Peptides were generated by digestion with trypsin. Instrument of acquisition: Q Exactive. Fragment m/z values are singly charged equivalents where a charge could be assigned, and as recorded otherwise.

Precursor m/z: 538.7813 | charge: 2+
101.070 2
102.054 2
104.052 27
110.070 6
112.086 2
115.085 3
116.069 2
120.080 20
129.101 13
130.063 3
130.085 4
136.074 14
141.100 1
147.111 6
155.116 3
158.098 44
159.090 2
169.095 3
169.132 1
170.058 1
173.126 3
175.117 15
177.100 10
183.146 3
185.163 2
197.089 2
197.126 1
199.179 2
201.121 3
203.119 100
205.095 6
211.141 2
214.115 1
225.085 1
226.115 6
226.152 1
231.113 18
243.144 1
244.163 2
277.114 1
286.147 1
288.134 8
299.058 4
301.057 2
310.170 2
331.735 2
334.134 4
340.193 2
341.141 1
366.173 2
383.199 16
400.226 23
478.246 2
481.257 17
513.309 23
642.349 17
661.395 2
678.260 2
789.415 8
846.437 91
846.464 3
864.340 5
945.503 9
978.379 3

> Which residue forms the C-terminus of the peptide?
R (arginine).

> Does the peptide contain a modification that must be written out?
No.

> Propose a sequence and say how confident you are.
MVGFELPQR
Probability: 0.99

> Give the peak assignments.
ion	m/z
Q immonium	101.070
E immonium	102.054
M immonium	104.052
R-NH3 immonium	112.086
F immonium	120.080
y1+	175.117
internal GF-CO	177.100
internal LP-CO	183.146
a2+	203.119
internal GF	205.095
internal LP	211.141
internal PQ	226.115
b2+	231.113
internal FE	277.114
y2-NH3+	286.147
b3+	288.134
internal GFE	334.134
y3-NH3+	383.199
y3+	400.226
y4+	513.309
y5+	642.349
y6+	789.415
y7+	846.437
y8+	945.503